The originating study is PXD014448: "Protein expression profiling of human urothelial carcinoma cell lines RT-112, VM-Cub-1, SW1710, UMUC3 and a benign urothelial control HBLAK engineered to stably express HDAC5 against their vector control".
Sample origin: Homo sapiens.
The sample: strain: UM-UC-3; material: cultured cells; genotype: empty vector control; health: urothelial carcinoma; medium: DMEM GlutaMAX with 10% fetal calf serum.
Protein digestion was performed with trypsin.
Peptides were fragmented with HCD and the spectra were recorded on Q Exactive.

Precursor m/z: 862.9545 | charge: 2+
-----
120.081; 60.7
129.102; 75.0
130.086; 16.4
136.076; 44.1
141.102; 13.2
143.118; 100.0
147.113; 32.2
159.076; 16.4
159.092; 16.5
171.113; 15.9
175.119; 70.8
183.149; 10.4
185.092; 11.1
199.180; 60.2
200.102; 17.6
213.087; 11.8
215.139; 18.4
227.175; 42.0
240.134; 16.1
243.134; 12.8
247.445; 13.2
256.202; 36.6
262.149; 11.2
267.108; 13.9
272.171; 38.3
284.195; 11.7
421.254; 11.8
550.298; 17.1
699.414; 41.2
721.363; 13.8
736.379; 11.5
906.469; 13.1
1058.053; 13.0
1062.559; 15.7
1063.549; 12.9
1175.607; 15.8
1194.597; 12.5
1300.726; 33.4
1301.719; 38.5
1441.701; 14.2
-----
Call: [Carbamidomethyl]-LLHEVQELTTEVEK (25%)
Peak identities:
y_1-H2O 129.10
y_1-NH3 130.09
a_1 143.12
y_1 147.11
b_1 171.11
a_2 256.20
b_2 284.20
b_3 421.25
b_4 550.30
y_12²⁺ 721.36
b_7 906.47
y_10 1175.61
y_12 1441.70